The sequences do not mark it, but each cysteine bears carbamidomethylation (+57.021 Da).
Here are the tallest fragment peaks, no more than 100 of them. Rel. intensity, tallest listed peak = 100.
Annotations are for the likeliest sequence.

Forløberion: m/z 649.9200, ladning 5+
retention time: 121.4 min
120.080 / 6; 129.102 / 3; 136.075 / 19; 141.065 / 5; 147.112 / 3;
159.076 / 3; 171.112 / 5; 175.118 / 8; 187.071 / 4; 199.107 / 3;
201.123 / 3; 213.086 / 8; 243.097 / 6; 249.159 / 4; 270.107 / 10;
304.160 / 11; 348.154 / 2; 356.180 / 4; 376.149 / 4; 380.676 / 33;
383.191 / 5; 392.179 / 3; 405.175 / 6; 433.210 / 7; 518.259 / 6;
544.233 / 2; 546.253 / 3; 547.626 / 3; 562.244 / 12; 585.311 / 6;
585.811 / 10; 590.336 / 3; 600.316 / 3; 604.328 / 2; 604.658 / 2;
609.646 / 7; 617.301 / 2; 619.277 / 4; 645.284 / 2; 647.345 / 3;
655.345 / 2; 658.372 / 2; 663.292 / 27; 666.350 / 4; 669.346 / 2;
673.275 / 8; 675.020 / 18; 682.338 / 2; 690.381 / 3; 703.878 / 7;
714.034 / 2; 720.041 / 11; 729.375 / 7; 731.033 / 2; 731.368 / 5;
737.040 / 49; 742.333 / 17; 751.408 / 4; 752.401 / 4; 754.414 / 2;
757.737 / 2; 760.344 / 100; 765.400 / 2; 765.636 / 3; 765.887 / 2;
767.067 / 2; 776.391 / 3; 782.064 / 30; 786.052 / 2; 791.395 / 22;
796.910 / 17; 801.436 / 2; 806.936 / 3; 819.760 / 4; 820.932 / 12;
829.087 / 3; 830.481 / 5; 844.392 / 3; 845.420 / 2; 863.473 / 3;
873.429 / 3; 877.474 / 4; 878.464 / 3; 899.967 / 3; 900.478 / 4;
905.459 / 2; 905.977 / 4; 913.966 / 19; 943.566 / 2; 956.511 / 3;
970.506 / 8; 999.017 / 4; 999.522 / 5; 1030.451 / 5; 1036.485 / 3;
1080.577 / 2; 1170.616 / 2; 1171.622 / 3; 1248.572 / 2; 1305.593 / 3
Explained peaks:
  175.118 y1 +R
  304.160 y2 +E
  562.244 y4 +EE
  663.292 y5 +T
  760.344 y6 +P
  380.676 y6^2+
  873.429 y7 +I
  1036.485 y8 +Y
  1248.572 y10 +PD
  1305.593 y11 +G
  782.064 y20^3+
  187.071 b2 +AD
  619.277 b5 +FRE
  1030.451 b9
  796.910 b14^2+
  913.966 b16^2+ +PH
  609.646 b16^3+
  970.506 b17^2+ +I
  647.345 b17^3+
  999.017 b18^2+ +G
  666.350 b18^3+
  737.040 b20^3+ +PD
  791.395 b21^3+ +Y
  829.087 b22^3+ +I
  544.233 y4-18
  645.284 y5-18
  742.333 y6-18
  731.368 b13-18^2+
  905.459 b16-17^2+
  159.076 a2
  171.112 internal IG
  199.107 internal PT
  213.086 internal PD
  270.107 internal GPD
  376.149 internal PDY
  383.191 internal IGPD
  392.179 internal DYI
  617.301 internal PHIGPD
  120.080 imm. F
  136.075 imm. Y
  999.522 b18^2+ M+1
Assignment: ADFREPNAEVPRPIPHIGPDYIPTEEER via the M+1 peak, 0.90
Molecular formula: C144H218N40O46
Monoisotopic mass: 3243.5949 Da
Protein: OCIA domain-containing protein 1 (OCIAD1, Q9NX40)
Location: 5-32
Observed mass: 3244.564 Da (M+1 peak)

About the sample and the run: Sample source (organism): Homo sapiens. Sample conditions: run type: fraction series; strain: HEK293; material: cells; dose: 250 µg peptide; fraction: 03. Protease used: trypsin. For these spectra the fragmentation method was HCD.